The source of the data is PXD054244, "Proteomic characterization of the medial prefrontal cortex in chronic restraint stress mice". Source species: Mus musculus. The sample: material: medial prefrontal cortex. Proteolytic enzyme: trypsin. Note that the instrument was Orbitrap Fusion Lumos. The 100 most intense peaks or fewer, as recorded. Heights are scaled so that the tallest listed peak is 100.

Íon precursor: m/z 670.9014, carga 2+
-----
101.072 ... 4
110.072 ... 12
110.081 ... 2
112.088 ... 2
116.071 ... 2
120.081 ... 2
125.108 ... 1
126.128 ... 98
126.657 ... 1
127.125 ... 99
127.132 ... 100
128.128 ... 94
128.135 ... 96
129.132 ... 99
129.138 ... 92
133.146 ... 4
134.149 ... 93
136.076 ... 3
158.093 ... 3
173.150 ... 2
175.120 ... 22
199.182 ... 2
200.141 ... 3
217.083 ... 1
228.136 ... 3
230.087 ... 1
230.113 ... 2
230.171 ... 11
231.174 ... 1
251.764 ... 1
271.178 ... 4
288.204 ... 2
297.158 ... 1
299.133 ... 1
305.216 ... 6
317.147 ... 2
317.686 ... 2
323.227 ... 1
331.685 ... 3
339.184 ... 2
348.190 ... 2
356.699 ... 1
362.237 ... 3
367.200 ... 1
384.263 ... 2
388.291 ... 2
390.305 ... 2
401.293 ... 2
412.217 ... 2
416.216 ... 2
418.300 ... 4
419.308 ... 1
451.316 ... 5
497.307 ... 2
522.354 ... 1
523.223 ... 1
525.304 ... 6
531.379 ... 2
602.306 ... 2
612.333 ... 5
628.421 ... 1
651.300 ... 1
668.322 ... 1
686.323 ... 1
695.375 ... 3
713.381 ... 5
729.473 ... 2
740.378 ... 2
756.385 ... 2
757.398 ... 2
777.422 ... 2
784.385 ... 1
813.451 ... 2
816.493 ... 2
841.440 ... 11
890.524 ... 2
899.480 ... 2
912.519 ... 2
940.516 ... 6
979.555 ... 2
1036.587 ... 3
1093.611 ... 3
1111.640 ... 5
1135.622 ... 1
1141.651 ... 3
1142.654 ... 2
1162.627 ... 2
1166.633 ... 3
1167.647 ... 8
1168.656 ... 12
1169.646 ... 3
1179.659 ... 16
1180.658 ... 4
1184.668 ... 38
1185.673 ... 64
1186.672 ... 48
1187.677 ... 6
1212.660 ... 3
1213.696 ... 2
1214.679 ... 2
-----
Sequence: (+304.21)-GYSTQVLLR (99%)
Molecular formula: C54[13C]7H102N14[15N]2O17
Monoisotopic mass: 1339.7784 Da
Precursor mass error: +7.3 ppm
Share of listed intensity explained: 73%
Bonds covered: 8 of 8
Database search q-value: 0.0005
Taxon: Mus musculus
Neutral mass: 1339.788 Da
Residues whose order the peaks leave open: none
Identified fragments: 127.132 reporter ion, 129.132 reporter ion, 127.125 reporter ion, 126.128 reporter ion, 128.135 reporter ion, 128.128 reporter ion, 134.149 reporter ion, 129.138 reporter ion, 175.120 y1+, 841.440 b5+, 940.516 b6+, 305.216 whole tag, 525.304 b2+, 612.333 b3+, 713.381 b4+, 133.146 reporter ion, 101.072 imm(Q), 271.178 y2-NH3+, 362.237 b1+, 1036.587 b7-NH3+, 695.375 b4-H2O+, 158.093 y1-NH3+, 136.076 imm(Y), 384.263 y3-NH3+, 813.451 a5+, 401.293 y3+, 288.204 y2+, 912.519 a6+, 816.493 y7+, 979.555 y8+, 497.307 a2+, 729.473 y6+, 317.147 internal STQ, 112.088 imm(R-NH3), 416.216 internal STQV, 628.421 y5+